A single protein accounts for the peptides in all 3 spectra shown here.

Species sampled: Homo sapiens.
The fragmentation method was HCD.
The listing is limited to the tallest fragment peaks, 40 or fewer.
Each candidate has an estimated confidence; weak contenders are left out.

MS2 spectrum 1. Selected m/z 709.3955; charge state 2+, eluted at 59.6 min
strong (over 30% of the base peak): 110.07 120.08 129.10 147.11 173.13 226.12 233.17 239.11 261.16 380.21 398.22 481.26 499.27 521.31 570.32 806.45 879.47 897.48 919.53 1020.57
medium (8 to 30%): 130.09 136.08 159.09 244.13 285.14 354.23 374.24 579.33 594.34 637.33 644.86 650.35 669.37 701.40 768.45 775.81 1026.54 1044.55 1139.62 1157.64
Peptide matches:
1. LFHTIGVEFLNK (confidence 0.99)
Annotation: [(110.07, "imm H"), (120.08, "imm F"), (129.10, "y(1)-H2O+"), (130.09, "y(1)-NH3+"), (147.11, "y(1)+"), (233.17, "a(2)+"), (239.11, "internal-HT"), (244.13, "y(2)-NH3+"), (261.16, "b(2)+"), (285.14, "internal-FH"), (374.24, "y(3)+"), (380.21, "b(3)-H2O+"), (398.22, "b(3)+"), (481.26, "b(4)-H2O+"), (499.27, "b(4)+"), (521.31, "y(4)+"), (570.32, "b(10)-H2O++"), (579.33, "b(10)++"), (594.34, "b(5)-H2O+"), (650.35, "y(5)+"), (669.37, "b(6)+"), (768.45, "b(7)+"), (806.45, "y(7)+"), (879.47, "b(8)-H2O+"), (897.48, "b(8)+"), (919.53, "y(8)+"), (1020.57, "y(9)+"), (1026.54, "b(9)-H2O+"), (1044.55, "b(9)+"), (1139.62, "b(10)-H2O+"), (1157.64, "b(10)+")]

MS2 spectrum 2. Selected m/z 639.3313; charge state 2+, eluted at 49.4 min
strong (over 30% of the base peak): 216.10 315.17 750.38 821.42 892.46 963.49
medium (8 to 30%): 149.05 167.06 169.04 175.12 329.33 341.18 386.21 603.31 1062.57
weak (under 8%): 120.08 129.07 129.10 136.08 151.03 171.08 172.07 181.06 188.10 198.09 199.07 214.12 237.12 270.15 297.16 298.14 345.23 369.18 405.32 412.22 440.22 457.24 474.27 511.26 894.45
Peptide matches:
1. TNVAAAFEEAVR (confidence 0.99)
Annotation: [(120.08, "imm F"), (175.12, "y(1)+"), (188.10, "a(2)+"), (198.09, "b(2)-H2O+"), (199.07, "b(2)-NH3+"), (214.12, "internal-NV"), (216.10, "b(2)+"), (297.16, "b(3)-H2O+"), (298.14, "b(3)-NH3+"), (315.17, "b(3)+"), (345.23, "y(3)+"), (369.18, "b(4)-NH3+"), (386.21, "b(4)+"), (440.22, "b(5)-NH3+"), (457.24, "b(5)+"), (474.27, "y(4)+"), (511.26, "b(6)-NH3+"), (603.31, "y(5)+"), (750.38, "y(6)+"), (821.42, "y(7)+"), (892.46, "y(8)+"), (963.49, "y(9)+"), (1062.57, "y(10)+")]

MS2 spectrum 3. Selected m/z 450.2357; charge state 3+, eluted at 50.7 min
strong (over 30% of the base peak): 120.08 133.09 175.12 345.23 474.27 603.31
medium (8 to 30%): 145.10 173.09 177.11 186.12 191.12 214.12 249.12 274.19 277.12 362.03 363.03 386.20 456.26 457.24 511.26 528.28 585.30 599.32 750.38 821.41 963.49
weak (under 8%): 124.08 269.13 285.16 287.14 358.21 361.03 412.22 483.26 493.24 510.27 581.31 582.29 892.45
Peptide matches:
1. ATNVAAAFEEAVR (confidence 0.99)
Annotation: [(120.08, "imm F"), (145.10, "a(2)+"), (173.09, "b(2)+"), (175.12, "y(1)+"), (186.12, "internal-NV-CO"), (214.12, "internal-NV"), (249.12, "internal-FE-CO"), (269.13, "b(3)-H2O+"), (274.19, "y(2)+"), (277.12, "internal-FE"), (285.16, "internal-NVA"), (287.14, "b(3)+"), (345.23, "y(3)+"), (358.21, "a(4)+"), (386.20, "b(4)+"), (456.26, "y(4)-H2O+"), (457.24, "b(5)+"), (474.27, "y(4)+"), (510.27, "b(6)-H2O+"), (511.26, "b(6)-NH3+"), (528.28, "b(6)+"), (581.31, "b(7)-H2O+"), (582.29, "b(7)-NH3+"), (585.30, "y(5)-H2O+"), (599.32, "b(7)+"), (603.31, "y(5)+"), (750.38, "y(6)+"), (821.41, "y(7)+"), (892.45, "y(8)+"), (963.49, "y(9)+")]

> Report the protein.
Ras-related protein Rab-9A (RAB9A, P51151).

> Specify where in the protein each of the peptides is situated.
LFHTIGVEFLNK (36-47), ATNVAAAFEEAVR (158-170), TNVAAAFEEAVR (159-170).

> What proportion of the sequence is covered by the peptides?
Coverage: 25 of 201 residues, 12%.